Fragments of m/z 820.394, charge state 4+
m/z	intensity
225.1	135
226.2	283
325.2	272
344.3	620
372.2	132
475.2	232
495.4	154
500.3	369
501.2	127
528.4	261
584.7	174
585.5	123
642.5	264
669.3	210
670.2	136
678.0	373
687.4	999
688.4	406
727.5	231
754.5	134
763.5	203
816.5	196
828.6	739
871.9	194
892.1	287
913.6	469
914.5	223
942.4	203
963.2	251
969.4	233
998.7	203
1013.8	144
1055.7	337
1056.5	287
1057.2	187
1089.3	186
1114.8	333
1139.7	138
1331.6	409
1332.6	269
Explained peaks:
b2	225.1
a3 or y6++	344.3
b3	372.2
y4	475.2
b4	500.3
b4 iso1	501.2
b9++	528.4
b10++	584.7
b11++ or y18+++	642.5
b12++	678.0
y6	687.4
y6 iso1	688.4
b13++	727.5
y7	816.5
y15++	828.6
y17++	913.6
y18++	963.2
b27+++	969.4
y19++	998.7
b9 or y20++	1055.7
y12	1331.6
y12 iso1	1332.6
Best candidate: SHFQPDTQNLDAVAVPKVPDSESEPDTAQR [very strong]
Modifications: none
Intensity explained: 67%
Precursor neutral mass: 3277.547 Da

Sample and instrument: Origin (species): Mus musculus. Experimental condition: strain: TX1072 female embryonic stem cell line or derived clone; material: embryonic stem cell nuclear extract; extract: anti-FLAG immunoprecipitation, on-bead digest. The digest was prepared with trypsin. Spectra from Orbitrap Fusion, fragmentation method HCD. Fragments were measured at unit resolution, so match them within 0.5 m/z.